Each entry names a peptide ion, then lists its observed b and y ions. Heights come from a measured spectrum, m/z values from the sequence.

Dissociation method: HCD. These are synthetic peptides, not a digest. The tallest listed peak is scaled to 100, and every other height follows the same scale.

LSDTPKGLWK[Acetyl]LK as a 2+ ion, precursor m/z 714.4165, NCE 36
147.113 50 y1
201.123 33 b2
260.197 44 y2
316.150 29 b3
417.198 15 b4
430.302 38 y3
457.795 20 y7^2
506.321 49 y8^2
556.845 18 y9^2
584.822 4 b10^2
614.358 6 y10^2
616.382 30 y4
657.874 26 y11^2
699.367 13 b7
729.466 5 y5
786.487 82 y6
812.451 26 b8
914.582 29 y7
998.531 24 b9
1011.635 100 y8
1112.683 7 y9
1168.636 19 b10
1227.710 6 y10

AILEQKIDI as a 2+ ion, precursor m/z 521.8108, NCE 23
132.102 11 y1
185.128 55 b2
247.129 23 y2
298.213 15 b3
360.213 1 y3
427.255 5 b4
429.750 62 y7^2
456.263 9 b8^2
486.292 5 y8^2
488.308 7 y4
555.314 3 b5
616.366 23 y5
683.409 4 b6
745.409 44 y6
796.493 22 b7
858.493 100 y7
911.520 20 b8

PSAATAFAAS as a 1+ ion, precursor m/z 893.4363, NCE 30
177.087 3 y2
185.092 12 b2
256.129 56 b3
327.166 100 b4
395.193 4 y4
428.214 39 b5
499.251 78 b6
646.320 48 b7
717.357 42 b8
788.394 21 b9

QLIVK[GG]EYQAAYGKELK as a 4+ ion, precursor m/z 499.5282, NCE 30
147.113 37 y1
242.150 26 b2
260.197 61 y2
287.682 7 y5^2
348.724 2 b5^2
355.234 20 b3
369.213 39 y6^2
389.239 13 y3
390.877 6 y10^3
404.732 29 y7^2
440.250 54 y8^2
504.280 49 y9^2
514.603 41 y12^3
517.334 8 y4
547.626 41 y13^3
574.356 76 y5
585.321 23 y14^3
585.811 84 y10^2
623.016 4 y15^3
650.333 64 y11^2
737.419 100 y6
771.402 46 y12^2
808.456 73 y7
820.936 22 y13^2
879.493 76 y8
1007.552 10 y9
1170.615 5 y10
1299.658 3 y11

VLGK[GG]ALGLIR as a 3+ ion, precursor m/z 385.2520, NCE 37
175.119 49 y1
213.160 7 b2
288.203 21 y2
401.287 10 y3
442.787 3 y7^2
458.309 95 y4
571.393 56 y5
583.356 2 b5
642.430 100 y6
884.568 5 y7
941.589 5 y8

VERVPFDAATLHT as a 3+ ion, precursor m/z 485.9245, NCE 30
120.066 9 y1
229.118 12 b2
236.132 4 y4^2
242.648 19 b4^2
257.124 98 y2
271.650 3 y5^2
291.174 90 b5^2
307.169 2 y6^2
364.708 8 b6^2
370.208 20 y3
385.219 36 b3
422.222 39 b7^2
457.740 17 b8^2
471.256 52 y4
484.288 100 b4
486.743 6 y9^2
493.259 2 b9^2
542.293 65 y5
543.783 1 b10^2
613.330 39 y6
614.328 24 y11^2
678.849 25 y12^2
728.357 51 y7
843.436 59 b7
875.426 7 y8
914.473 14 b8
972.479 2 y9
985.510 2 b9

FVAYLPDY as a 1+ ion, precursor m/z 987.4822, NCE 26
247.144 9 b2
297.108 3 y2
318.181 36 b3
394.161 100 y3
481.245 52 b4
507.245 28 y4
594.329 40 b5
670.308 3 y5
691.381 2 b6
741.345 2 y6

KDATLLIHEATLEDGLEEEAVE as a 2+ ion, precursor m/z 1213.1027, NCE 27
148.060 2 y1
244.129 3 b2
247.129 3 y2
315.166 2 b3
318.166 2 y3
447.209 4 y4
529.298 5 b5
576.251 3 y5
642.382 9 b6
705.294 2 y6
755.466 21 b7
775.907 4 b14^2
804.417 9 b15^2
860.959 12 b16^2
875.399 4 y8
892.525 10 b8
925.481 29 b17^2
990.002 30 b18^2
1021.568 11 b9
1054.523 58 b19^2
1090.042 100 b20^2
1092.605 9 b10
1119.469 3 y10
1139.576 80 b21^2
1193.652 5 b11
1306.737 6 b12
1435.779 4 b13
1550.806 2 b14

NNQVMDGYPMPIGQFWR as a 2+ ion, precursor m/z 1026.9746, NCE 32
175.119 7 y1
229.093 14 b2
357.152 43 b3
361.198 4 y2
456.220 18 b4
508.267 6 y3
587.261 2 b5
636.325 2 y4
693.347 15 y5
702.288 1 b6
759.309 2 b7
903.484 34 y7
922.372 3 b8
1034.524 4 y8
1131.577 100 y9
1294.640 8 y10
1351.662 28 y11
1466.688 17 y12
1597.729 27 y13
1696.797 8 y14

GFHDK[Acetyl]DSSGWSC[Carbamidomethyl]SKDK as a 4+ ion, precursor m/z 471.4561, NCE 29
147.113 24 y1
205.097 2 b2
229.095 2 b4^2
262.140 16 y2
314.148 14 b5^2
319.152 5 y5^2
342.156 12 b3
352.159 2 y9^3
362.668 47 y6^2
371.661 21 b6^2
381.170 2 y10^3
390.235 7 y3
415.177 15 b7^2
455.708 33 y7^2
457.183 16 b4
477.267 23 y4
484.219 85 y8^2
527.735 61 y9^2
571.251 35 y10^2
627.289 34 b5
628.764 8 y11^2
637.297 30 y5
724.329 100 y6
742.315 35 b6
811.339 6 b14^2
829.348 9 b7
910.409 9 y7
967.430 9 y8

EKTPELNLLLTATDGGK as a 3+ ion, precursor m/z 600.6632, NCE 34
147.113 10 y1
204.134 5 y2
258.145 5 b2
261.156 36 y3
325.161 1 y7^2
359.193 7 b3
376.183 20 y4
381.703 2 y8^2
406.711 2 b7^2
463.253 7 b8^2
477.230 33 y5
519.795 1 b9^2
548.267 41 y6
585.288 4 b5
649.315 100 y7
698.372 8 b6
712.903 1 b13^2
721.398 2 y14^2
762.399 97 y8
812.415 27 b7
827.438 1 b16^2
875.483 29 y9
925.499 24 b8
988.567 4 y10
1038.583 8 b9
1102.610 2 y11